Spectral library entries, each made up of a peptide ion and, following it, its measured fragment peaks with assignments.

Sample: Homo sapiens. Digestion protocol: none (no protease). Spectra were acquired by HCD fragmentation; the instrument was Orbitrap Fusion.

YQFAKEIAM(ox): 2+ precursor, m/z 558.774
(84.0443 26) (immonium E-H2O)|(84.0807 211) (immonium K-NH3)|(86.0964 125) (immonium L/I)|(91.0542 38)|(91.7124 27)|(102.0549 24) (immonium E)|(110.0713 40)|(119.0491 31)|(120.0808 77) (immonium F)|(129.1023 253)
(136.0757 999) (immonium Y)|(147.0441 76)|(155.1178 24)|(166.0534 261) (y(1))|(173.0922 58) (y(2)-CH4SO)|(173.4801 40)|(181.0610 26)|(181.0973 357)|(195.1128 20)|(200.1395 47) (int. AK)
(202.0865 31)|(212.1393 20)|(215.1385 20) (int. EI-CO)|(231.1133 23)|(237.0907 156) (y(2))|(240.1346 33) (int. KE-H2O)|(243.1341 21) (int. EI)|(258.0763 37)|(258.1452 23) (int. KE)|(264.1350 24) (a(2))
(275.1031 112) (b(2)-NH3)|(292.1297 488) (b(2))|(311.1717 27) (int. AKE-H2O)|(329.1823 35) (int. AKE)|(347.2078 29) (int. FAK)|(350.1754 24) (y(3))|(358.1976 20)|(371.2289 33) (int. KEI)|(439.1977 48) (b(3))|(442.2664 38) (int. AKEI)
(458.2402 48)|(468.2365 38) (y(8)-H2O++)|(476.2507 131) (b(8)++)|(477.2458 24) (y(8)++)|(513.3042 21)|(541.2576 23)|(541.7529 25)|(549.7689 24) (prec-H2O++)|(550.2630 59) (prec-NH3++)|(561.3409 31)
(571.3252 22)|(587.2826 43)|(589.3353 91)|(607.3126 73) (y(5))|(660.3721 77)|(678.3494 138) (y(6))|(700.3675 23)|(761.4197 35) (y(7)-CH4SO)|(767.3702 31) (b(6))|(807.4150 21) (y(7)-H2O)
(825.4171 744) (y(7))|(880.4559 79) (b(7))|(936.4484 60) (y(8)-NH3)|(951.4920 116) (b(8))
Conf.: 99%